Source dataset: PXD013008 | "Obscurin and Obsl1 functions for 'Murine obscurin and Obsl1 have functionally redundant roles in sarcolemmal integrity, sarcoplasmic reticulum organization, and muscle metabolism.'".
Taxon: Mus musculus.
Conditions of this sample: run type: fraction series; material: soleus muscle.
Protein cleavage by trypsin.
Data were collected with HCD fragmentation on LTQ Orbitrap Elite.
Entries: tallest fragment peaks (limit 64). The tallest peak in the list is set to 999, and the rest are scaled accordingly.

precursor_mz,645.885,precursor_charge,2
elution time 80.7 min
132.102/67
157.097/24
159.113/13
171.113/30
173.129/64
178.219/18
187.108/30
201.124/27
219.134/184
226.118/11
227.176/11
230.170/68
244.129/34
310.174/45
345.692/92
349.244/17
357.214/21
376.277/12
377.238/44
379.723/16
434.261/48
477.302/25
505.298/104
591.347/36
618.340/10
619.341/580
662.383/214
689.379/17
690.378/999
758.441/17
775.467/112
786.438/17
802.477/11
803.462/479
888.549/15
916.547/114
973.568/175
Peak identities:
132.102 y1
219.134 y2
377.238 b1
434.261 b2
505.298 b3
619.341 b4
690.378 b5
803.462 b6
916.547 b7
973.568 b8
201.124 y2-H2O
357.214 y4-H2O
786.438 b6-NH3
349.244 a1
477.302 a3
591.347 a4
662.383 a5
775.467 a6
888.549 a7
157.097 internal-GV
159.113 internal-VS-CO
171.113 internal-LG
187.108 internal-VS
226.118 internal-GVS-H2O
227.176 internal-IL
244.129 internal-GVS
230.170 tag ion
Shortlist:
- [TMT6plex]-FGANAILGVSL (confidence 0.99)
Modified residues: a TMT 6/10/11-plex tag on the N-terminus; Chemical formula: C57[13C]4H100N13[15N]O16; Calculated mass: 1289.7546 Da; Cleavages seen: 10 of 10; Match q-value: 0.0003; Termini: one end was not made by the enzyme; Residues the ladder does not order: none